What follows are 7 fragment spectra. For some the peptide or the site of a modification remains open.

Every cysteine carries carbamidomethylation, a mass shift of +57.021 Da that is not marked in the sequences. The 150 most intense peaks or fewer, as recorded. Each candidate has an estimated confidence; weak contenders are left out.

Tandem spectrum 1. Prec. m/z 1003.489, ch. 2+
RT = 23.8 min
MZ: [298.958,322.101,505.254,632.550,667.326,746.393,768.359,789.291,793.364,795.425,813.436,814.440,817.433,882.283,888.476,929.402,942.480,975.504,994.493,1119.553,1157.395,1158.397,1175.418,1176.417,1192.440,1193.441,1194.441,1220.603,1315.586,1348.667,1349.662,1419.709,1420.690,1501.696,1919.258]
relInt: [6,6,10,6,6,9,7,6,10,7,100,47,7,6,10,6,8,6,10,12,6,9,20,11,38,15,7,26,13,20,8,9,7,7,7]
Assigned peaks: 505.254: y4 | 746.393: y6 | 768.359: b9-H2O | 817.433: y7 | 888.476: y8 | 975.504: y9 | 994.493: precursor-H2O++ | 1119.553: y11 | 1220.603: y12 | 1348.667: y14 | 1349.662: y14 isotope | 1419.709: y15 | 1501.696: b17
Candidate: LSNGNTAGATGSSAAQIMAQR (confidence 0.90)
Molecular formula: C79H136N28O31S
Matched intensity: 29%
Precursor neutral mass: 2004.963 Da

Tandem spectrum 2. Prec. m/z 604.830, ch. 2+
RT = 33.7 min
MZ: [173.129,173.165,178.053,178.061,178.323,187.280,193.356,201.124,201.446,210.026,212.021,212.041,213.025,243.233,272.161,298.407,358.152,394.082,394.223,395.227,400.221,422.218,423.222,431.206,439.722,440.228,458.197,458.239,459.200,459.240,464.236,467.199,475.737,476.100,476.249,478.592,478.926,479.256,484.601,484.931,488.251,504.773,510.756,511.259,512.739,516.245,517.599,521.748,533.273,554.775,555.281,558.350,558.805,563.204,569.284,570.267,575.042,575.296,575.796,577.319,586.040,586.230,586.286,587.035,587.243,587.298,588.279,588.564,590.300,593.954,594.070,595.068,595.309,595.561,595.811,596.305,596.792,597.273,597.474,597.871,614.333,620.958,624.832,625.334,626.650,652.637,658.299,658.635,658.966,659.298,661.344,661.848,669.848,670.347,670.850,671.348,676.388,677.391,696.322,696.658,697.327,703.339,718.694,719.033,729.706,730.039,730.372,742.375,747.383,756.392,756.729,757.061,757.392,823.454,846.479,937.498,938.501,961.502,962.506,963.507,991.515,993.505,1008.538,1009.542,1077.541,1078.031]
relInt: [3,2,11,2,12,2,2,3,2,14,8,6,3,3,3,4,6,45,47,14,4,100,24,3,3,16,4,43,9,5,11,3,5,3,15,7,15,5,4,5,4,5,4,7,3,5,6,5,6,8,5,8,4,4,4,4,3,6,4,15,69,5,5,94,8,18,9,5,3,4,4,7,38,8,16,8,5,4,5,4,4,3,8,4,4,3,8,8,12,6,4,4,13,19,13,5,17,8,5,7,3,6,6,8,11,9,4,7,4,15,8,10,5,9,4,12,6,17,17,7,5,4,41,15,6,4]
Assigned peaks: 173.129: a2 | 201.124: b2 | 272.161: b3 | 464.236: y4 | 504.773: y9++ | 516.245: b5-NH3 | 533.273: b5 | 577.319: y5 | 614.333: b6-H2O | 676.388: y6 | 677.391: y6 isotope | 823.454: y7 | 937.498: y8 | 938.501: y8 isotope | 961.502: b9 | 962.506: b9 isotope | 963.507: b9 2nd isotope | 991.515: y9-NH3 | 1008.538: y9 | 1009.542: y9 isotope
Candidate: SIANFVIDTTK (confidence 0.90)
Molecular formula: C54H89N13O18
Matched intensity: 16%
Precursor neutral mass: 1207.645 Da

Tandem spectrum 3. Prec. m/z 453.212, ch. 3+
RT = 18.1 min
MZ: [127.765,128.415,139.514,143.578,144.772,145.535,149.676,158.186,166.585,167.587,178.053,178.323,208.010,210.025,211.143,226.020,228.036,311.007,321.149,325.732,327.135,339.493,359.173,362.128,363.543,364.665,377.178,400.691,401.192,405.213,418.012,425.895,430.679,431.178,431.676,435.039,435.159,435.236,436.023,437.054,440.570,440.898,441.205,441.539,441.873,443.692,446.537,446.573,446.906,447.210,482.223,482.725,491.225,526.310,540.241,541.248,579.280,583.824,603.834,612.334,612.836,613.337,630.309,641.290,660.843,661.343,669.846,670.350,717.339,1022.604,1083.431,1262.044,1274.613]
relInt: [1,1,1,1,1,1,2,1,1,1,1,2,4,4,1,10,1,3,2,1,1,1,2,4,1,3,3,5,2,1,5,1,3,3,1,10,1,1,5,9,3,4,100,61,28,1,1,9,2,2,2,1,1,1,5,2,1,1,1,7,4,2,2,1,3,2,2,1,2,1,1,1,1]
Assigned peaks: 321.149: y5++ | 359.173: b6++ | 364.665: y6++ | 377.178: y3 | 400.691: b7-H2O++ | 401.192: b7-H2O++ isotope | 447.210: precursor-H2O+++ | 482.223: b8-H2O++ | 482.725: b8-H2O++ isotope | 491.225: b8++ | 540.241: y4 | 541.248: y4 isotope | 630.309: b5 | 641.290: y5 | 717.339: b6
Candidate: HYVMVSTYDSR (confidence 0.90)
Molecular formula: C59H88N16O19S
Matched intensity: 10%
Precursor neutral mass: 1356.614 Da

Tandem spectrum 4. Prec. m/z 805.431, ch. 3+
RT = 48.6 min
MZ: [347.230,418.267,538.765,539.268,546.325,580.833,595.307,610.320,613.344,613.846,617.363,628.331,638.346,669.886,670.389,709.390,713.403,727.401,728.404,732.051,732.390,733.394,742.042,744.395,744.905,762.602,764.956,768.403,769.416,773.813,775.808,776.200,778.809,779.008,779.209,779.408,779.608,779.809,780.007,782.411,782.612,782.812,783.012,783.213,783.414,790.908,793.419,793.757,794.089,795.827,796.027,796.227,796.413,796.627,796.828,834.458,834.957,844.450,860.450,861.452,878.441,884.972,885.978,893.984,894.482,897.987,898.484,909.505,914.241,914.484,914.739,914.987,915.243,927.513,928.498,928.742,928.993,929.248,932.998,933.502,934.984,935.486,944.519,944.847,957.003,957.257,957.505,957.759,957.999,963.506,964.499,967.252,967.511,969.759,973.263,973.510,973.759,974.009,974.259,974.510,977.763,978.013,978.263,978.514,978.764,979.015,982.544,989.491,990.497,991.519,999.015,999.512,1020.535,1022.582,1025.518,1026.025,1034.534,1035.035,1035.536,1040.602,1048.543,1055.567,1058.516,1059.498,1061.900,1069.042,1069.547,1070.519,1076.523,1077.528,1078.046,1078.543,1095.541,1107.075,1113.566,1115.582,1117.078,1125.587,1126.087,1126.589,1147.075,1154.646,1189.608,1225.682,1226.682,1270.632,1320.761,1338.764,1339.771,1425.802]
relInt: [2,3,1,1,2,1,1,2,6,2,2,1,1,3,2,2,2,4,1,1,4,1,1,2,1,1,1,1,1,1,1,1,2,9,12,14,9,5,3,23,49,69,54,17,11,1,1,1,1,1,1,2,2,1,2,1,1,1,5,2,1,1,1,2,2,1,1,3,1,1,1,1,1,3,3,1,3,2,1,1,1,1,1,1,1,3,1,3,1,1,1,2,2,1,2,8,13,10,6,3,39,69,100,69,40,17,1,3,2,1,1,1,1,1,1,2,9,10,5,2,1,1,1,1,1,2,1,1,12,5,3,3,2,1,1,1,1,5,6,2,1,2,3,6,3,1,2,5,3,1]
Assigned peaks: 347.230: y3 | 418.267: y4 | 538.765: y10++ | 539.268: y10++ isotope | 546.325: y5 | 595.307: y11++ | 610.320: b7-H2O | 617.363: y6 | 628.331: b7 | 709.390: b8-H2O | 727.401: b8 | 728.404: b8 isotope | 732.390: y7 | 733.394: y7 isotope | 744.395: y14++ | 844.450: y16++ | 860.450: y8 | 861.452: y8 isotope | 884.972: y17-H2O++ | 893.984: y17++ | 894.482: y17++ isotope | 909.505: b10-H2O | 927.513: b10 | 989.491: y9 | 990.497: y9 isotope | 1022.582: b11-H2O | 1040.602: b11 | 1058.516: y10-H2O | 1059.498: y10-NH3 | 1076.523: y10 | 1077.528: y10 isotope | 1107.075: y22-NH3++ | 1115.582: y22++ | 1154.646: b12 | 1189.608: y11 | 1225.682: b13 | 1226.682: b13 isotope | 1320.761: b14-H2O | 1338.764: b14 | 1339.771: b14 isotope | 1425.802: b15
Candidate: LAGEGTVVTVLNAISEQDAQASIK (confidence 0.90)
Molecular formula: C103H176N28O38
Matched intensity: 11%
Precursor neutral mass: 2413.271 Da

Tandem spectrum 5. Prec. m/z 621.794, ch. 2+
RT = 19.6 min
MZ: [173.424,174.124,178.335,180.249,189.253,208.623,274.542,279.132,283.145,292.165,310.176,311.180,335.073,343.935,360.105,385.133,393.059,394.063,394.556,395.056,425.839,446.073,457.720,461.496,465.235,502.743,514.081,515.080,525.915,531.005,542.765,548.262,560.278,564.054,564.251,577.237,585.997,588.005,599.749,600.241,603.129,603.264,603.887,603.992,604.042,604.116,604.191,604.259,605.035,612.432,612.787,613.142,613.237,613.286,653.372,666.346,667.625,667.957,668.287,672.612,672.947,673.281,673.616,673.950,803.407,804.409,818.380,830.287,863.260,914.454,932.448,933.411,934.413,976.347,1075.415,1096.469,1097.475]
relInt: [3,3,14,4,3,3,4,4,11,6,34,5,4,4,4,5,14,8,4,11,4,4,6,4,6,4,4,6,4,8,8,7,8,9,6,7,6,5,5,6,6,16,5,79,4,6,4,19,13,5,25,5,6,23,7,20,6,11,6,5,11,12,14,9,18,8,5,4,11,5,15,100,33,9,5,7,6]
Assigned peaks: 283.145: a2 | 292.165: y2-H2O | 310.176: y2 | 311.180: y2 isotope | 457.720: y8-H2O++ | 548.262: y9++ | 577.237: b4 | 612.787: precursor-H2O++ | 613.286: precursor-H2O++ isotope | 666.346: y6 | 803.407: y7 | 804.409: y7 isotope | 818.380: b7 | 932.448: y8 | 933.411: b8 | 934.413: b8 isotope | 1096.469: b9 | 1097.475: b9 isotope
Candidate: FYEHGALDYK (confidence 0.99)
Molecular formula: C59H79N13O17
Matched intensity: 41%
Precursor neutral mass: 1241.573 Da

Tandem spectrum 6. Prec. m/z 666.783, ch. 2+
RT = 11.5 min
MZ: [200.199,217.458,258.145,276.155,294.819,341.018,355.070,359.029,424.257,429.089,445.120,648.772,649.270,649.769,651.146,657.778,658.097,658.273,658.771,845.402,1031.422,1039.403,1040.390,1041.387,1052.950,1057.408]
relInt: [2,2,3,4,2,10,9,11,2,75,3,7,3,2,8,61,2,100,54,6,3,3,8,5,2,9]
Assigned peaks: 258.145: y2-H2O | 276.155: y2 | 657.778: precursor-H2O++ | 658.273: precursor-NH3++ | 658.771: precursor-NH3++ isotope | 845.402: y6 | 1039.403: b8-H2O | 1040.390: b8-NH3 | 1041.387: b8-NH3 isotope | 1057.408: b8
Candidate: QDEDYKYDEK (confidence 0.60)
Precursor neutral mass: 1331.551 Da

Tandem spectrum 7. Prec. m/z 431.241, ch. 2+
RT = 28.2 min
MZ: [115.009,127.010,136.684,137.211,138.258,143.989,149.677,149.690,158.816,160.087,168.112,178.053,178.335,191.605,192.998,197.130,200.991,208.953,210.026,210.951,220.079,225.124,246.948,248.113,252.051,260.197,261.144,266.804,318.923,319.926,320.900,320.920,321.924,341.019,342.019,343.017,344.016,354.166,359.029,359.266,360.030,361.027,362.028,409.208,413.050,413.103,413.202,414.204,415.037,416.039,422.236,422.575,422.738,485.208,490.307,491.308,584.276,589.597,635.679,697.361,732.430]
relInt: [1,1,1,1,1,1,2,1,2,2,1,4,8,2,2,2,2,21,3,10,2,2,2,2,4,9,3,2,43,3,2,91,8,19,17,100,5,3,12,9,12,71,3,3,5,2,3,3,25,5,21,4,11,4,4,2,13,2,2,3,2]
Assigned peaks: 225.124: b2-H2O | 260.197: y2 | 354.166: b3-H2O | 359.266: y3 | 422.236: precursor-H2O++ | 422.738: precursor-H2O++ isotope | 485.208: b4-H2O | 490.307: y4 | 491.308: y4 isotope | 584.276: b5-H2O | 697.361: b6-H2O | 732.430: y6
Candidate: ELEMVLK (confidence 0.90)
Molecular formula: C38H68N8O12S
Matched intensity: 14%
Precursor neutral mass: 860.467 Da

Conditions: This one is from Staphylococcus aureus. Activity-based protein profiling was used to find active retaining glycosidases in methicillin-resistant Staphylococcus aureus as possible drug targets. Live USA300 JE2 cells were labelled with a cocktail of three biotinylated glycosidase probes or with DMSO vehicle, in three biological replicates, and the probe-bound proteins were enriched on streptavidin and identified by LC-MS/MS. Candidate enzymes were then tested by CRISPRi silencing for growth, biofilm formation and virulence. Sample conditions: strain: USA300 JE2; material: cells; medium: tryptic soy agar with 100 mM MgCl2; time: 24 h growth; extract: streptavidin enrichment of probe-labelled proteins. Enzyme: trypsin. The instrument was LTQ Orbitrap, and the fragmentation method was CID.